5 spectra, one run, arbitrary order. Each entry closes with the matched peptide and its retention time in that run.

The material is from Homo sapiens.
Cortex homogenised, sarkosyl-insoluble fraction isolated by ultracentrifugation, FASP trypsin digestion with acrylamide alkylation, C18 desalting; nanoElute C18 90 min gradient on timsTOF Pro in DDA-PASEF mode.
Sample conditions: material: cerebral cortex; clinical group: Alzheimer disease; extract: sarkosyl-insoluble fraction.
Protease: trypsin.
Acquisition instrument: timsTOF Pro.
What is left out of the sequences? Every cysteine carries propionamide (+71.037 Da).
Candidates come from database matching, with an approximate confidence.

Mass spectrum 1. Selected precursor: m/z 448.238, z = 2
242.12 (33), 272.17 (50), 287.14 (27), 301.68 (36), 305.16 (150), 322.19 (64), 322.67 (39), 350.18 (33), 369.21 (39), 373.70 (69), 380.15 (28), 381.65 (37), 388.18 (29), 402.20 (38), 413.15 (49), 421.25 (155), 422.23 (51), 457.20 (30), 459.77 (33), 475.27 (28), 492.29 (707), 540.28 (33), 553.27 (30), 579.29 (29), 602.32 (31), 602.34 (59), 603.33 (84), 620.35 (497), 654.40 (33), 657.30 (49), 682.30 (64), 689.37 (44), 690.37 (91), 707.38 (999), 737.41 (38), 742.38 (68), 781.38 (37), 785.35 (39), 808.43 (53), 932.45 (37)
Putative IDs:
* STSQAVFR [99%]
Labelled peaks: 287.14 int SQA; 305.16 y2-NH3; 322.19 y2; 388.18 int TSQA; 421.25 y3; 457.20 b5-H2O; 475.27 y4-NH3; 492.29 y4; 603.33 y5-NH3; 620.35 y5; 689.37 y6-H2O; 690.37 y6-NH3; 707.38 y6; 808.43 y7
Retention time: 14.0 min

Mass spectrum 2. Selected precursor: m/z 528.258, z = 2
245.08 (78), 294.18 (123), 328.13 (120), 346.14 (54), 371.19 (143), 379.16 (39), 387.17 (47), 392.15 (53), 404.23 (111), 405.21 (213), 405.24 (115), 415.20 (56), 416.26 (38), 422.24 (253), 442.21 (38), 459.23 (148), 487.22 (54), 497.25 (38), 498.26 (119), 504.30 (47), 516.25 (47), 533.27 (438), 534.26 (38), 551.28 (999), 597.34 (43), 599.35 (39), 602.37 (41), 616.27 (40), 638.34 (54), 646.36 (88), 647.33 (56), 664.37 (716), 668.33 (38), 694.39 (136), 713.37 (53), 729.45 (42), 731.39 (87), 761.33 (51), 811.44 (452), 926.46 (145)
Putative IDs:
* EDFIEQFK [99%]
Labelled peaks: 294.18 y2; 371.19 int IEQ; 392.15 b3; 404.23 y3-H2O; 405.21 y3-NH3; 422.24 y3; 487.22 b4-H2O; 533.27 y4-H2O; 534.26 y4-NH3; 551.28 y4; 616.27 b5-H2O; 646.36 y5-H2O; 664.37 y5; 811.44 y6; 926.46 y7
Retention time: 56.5 min

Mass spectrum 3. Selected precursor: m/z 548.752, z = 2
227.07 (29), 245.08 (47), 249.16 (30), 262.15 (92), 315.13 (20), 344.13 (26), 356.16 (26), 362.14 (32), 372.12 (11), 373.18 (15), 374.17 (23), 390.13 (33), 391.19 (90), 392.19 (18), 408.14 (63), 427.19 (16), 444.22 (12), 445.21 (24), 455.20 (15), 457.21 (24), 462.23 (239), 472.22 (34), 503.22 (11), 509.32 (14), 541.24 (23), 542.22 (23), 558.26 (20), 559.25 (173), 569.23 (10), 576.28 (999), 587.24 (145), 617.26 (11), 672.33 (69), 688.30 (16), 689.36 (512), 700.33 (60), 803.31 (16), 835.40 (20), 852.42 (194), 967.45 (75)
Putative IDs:
* EDYLNAESR [99%]
Labelled peaks: 227.07 b2-H2O; 245.08 b2; 262.15 y2; 315.13 int NAE; 373.18 y3-H2O; 374.17 y3-NH3; 390.13 b3-H2O; 391.19 y3; 408.14 b3; 444.22 y4-H2O; 445.21 y4-NH3; 462.23 y4; 503.22 b4-H2O; 558.26 y5-H2O; 559.25 y5-NH3; 576.28 y5; 617.26 b5-H2O; 672.33 y6-NH3; 688.30 b6-H2O; 689.36 y6; 835.40 y7-NH3; 852.42 y7; 967.45 y8
Retention time: 26.4 min

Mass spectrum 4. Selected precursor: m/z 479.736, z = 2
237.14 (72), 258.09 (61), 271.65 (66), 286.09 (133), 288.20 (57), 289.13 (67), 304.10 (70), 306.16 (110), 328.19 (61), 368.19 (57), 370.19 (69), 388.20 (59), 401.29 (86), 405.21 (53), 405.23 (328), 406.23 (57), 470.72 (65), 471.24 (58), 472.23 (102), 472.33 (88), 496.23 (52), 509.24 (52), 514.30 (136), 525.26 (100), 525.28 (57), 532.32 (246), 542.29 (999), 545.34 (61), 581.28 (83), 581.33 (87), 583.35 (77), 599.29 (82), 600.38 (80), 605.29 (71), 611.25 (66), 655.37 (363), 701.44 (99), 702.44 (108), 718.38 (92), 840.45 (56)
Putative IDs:
* ECIHVMR [95%]
Labelled peaks: 237.14 int HV; 271.65 y4 2+; 286.09 b2-H2O; 289.13 y2-NH3; 304.10 b2; 306.16 y2; 328.19 y5 2+; 388.20 y3-NH3; 405.23 y3; 470.72 precursor-H2O 2+; 525.26 y4-NH3; 542.29 y4; 655.37 y5
Retention time: 26.0 min

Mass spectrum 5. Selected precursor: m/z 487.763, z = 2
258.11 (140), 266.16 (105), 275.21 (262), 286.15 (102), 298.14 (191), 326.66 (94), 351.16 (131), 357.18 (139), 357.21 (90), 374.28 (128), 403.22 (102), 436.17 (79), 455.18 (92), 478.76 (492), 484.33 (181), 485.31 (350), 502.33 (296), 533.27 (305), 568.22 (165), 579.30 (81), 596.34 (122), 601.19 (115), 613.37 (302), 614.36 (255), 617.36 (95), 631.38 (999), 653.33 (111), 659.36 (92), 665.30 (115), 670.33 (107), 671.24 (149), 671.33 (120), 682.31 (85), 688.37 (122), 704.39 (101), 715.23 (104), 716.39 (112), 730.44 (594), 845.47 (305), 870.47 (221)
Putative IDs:
* EDVEQVKK [99%]
Labelled peaks: 258.11 int EQ; 275.21 y2; 357.18 int VEQ; 357.21 y6-NH3 2+; 374.28 y3; 455.18 b4-H2O; 478.76 precursor-H2O 2+; 484.33 y4-H2O; 485.31 y4-NH3; 502.33 y4; 613.37 y5-H2O; 631.38 y5; 682.31 b6-H2O; 730.44 y6; 845.47 y7
Retention time: 17.9 min